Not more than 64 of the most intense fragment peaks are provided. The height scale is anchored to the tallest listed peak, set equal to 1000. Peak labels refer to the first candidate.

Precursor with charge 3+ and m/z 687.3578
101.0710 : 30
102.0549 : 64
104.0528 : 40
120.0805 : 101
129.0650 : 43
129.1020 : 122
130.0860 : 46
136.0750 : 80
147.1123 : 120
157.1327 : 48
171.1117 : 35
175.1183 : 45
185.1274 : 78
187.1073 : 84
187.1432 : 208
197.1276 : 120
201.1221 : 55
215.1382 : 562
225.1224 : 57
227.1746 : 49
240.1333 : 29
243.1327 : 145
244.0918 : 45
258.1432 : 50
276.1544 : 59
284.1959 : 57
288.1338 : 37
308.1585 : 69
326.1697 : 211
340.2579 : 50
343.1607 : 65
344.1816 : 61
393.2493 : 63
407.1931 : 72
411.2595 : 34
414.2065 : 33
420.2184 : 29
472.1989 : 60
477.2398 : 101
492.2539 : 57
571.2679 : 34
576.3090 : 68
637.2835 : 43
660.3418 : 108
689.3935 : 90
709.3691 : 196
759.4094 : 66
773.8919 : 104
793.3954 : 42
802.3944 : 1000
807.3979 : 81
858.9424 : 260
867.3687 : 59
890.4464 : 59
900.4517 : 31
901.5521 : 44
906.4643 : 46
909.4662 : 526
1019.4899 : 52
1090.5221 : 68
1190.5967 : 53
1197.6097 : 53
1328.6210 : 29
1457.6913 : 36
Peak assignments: [(147.1123, "y1+ +K"), (276.1544, "y2+ +E"), (407.1931, "y3+ +M"), (637.2835, "y5+ +TE"), (867.3687, "y7+ +TE"), (1190.5967, "y10+ +PLL"), (709.3691, "y12++ +AR"), (773.8919, "y13++ +E"), (802.3944, "y14++ +G"), (858.9424, "y15++ +I"), (909.4662, "y16++ +T"), (243.1327, "b2+ +EI"), (344.1816, "b3+ +T"), (129.1020, "y1-H2O+"), (130.0860, "y1-NH3+"), (258.1432, "y2-H2O+"), (793.3954, "y14-H2O++"), (900.4517, "y16-H2O++"), (225.1224, "b2-H2O+"), (326.1697, "b3-H2O+"), (102.0549, "a1+"), (215.1382, "a2+"), (171.1117, "int(IG)"), (227.1746, "int(LL)"), (414.2065, "int(GEAR)"), (104.0528, "immonium M")]
Proposed sequence: EITIGEARPLLTETEMEK - 99%
Mods: none; Elemental formula: C88H150N22O32S; Intensity explained: 62%; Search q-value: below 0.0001

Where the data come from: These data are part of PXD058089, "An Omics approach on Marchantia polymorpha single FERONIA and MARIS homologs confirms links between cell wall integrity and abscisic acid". Taxon: Marchantia polymorpha. Proteins were digested with trypsin. Acquisition: HCD on Q Exactive Plus.